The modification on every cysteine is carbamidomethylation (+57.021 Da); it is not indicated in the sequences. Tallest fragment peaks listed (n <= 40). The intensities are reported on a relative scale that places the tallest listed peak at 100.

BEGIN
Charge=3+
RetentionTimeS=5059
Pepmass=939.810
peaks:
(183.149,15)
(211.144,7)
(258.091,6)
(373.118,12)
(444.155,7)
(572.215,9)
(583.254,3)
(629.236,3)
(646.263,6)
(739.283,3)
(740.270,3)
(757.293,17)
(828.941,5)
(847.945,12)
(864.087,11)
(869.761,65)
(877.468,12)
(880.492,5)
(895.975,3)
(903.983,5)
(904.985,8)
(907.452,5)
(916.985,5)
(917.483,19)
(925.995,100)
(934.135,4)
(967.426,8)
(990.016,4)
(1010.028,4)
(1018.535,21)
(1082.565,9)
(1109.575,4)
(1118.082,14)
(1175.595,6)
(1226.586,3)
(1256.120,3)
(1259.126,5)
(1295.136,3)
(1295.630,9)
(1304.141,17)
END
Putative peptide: PLPCDAQGQPPPCNRPGFVTVTRPR
Conf.: probable
Protein match: Mucin-5B (MUC5B, Q9HC84) | Protein positions: 5448-5472 | Organism: Homo sapiens | Precursor neutral mass: 2816.408 Da
Fragment matches: 828.941 (y14(2+)) | 877.468 (y15(2+)) | 925.995 (y16(2+)) | 990.016 (y17(2+)) | 1018.535 (y18(2+)) | 1082.565 (y19(2+)) | 1118.082 (y20(2+)) | 1175.595 (y21(2+)) | 1304.141 (y23(2+)) | 869.761 (y23(3+)) | 907.452 (y24(3+)) | 211.144 (b2) | 583.254 (b5) | 967.426 (b9) | 916.985 (y16-H2O(2+)) | 917.483 (y16-NH3(2+)) | 1010.028 (y18-NH3(2+)) | 1109.575 (y20-NH3(2+)) | 1295.136 (y23-H2O(2+)) | 1295.630 (y23-NH3(2+)) | 183.149 (a2) | 934.135 (precursor-NH3(3+)) | 258.091 (internal PC) | 373.118 (internal PCD) | 444.155 (internal PCDA) | 572.215 (internal PCDAQ) | 629.236 (internal PCDAQG)

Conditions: The sample under study is from Homo sapiens. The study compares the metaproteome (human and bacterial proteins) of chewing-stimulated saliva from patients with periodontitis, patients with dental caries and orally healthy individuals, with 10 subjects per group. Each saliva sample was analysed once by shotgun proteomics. The proteins underwent trypsin digestion. Note that fragmentation was by HCD.